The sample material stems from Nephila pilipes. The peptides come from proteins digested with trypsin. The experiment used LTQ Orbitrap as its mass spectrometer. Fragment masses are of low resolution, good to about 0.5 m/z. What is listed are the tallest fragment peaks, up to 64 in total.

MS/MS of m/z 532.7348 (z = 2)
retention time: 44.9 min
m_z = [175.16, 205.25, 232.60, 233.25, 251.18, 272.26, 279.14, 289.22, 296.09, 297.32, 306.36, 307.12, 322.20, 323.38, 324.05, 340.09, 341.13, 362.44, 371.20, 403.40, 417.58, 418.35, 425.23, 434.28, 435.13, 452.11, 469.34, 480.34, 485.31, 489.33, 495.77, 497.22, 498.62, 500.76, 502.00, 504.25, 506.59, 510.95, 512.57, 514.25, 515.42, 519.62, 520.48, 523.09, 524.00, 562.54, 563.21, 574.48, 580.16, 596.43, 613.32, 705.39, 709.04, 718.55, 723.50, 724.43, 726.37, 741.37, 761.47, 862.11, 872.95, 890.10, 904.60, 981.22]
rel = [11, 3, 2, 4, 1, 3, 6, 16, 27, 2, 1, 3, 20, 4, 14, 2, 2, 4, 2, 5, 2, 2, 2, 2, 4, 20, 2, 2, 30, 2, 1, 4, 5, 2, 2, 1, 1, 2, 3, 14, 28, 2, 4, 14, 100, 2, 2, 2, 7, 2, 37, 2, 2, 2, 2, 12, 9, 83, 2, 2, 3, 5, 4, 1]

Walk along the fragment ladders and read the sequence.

Charge 2+ and m/z 532.7348 put the neutral mass of the precursor at 1063.455 Da.

The y series goes from the C-terminus, and its starting value is water plus a proton (19.018):
y1 175.16: +156.14 = R
y2 322.20: +147.04 = F
y3 485.31: +163.11 = Y
y4 613.32: +128.01 = K/Q
y5 741.37: +128.05 = K/Q
y6 904.60: +163.23 = Y
The gap from the last y ion to the whole peptide (MH+) is 159.86, which corresponds to C(+57.02)

b ladder as read from the N-terminus, with a proton (1.007) as the base:
b2 324.05: +323.04 = possibly C(+57.02) + Y, or H + W (order not shown)
b3 452.11: +128.06 = K/Q
b4 580.16: +128.05 = K/Q
Remaining mass between the last b ion and MH+ - H2O: 466.29 = a gap, left open

The matched peptide reads C(+57.02)YQQYFR and has a calculated mass of 1063.455 Da. The masses do not tell K from Q, so that choice is not read from the ladders.

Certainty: 99%
Marked peaks:
| m/z | ion |
|---|---|
| 524.00 | precursor-H2O^2 |
| 741.37 | y5 |
| 613.32 | y4 |
| 485.31 | y3 |
| 296.09 | a2 |
| 452.11 | b3 |
| 322.20 | y2 |
| 324.05 | b2 |
| 724.43 | y5-NH3 |
| 175.16 | y1 |
| 726.37 | b5-NH3 |
| 580.16 | b4 |
| 904.60 | y6 |
| 435.13 | b3-NH3 |
| 563.21 | b4-NH3 |
| 434.28 | b3-H2O |
| 596.43 | y4-NH3 |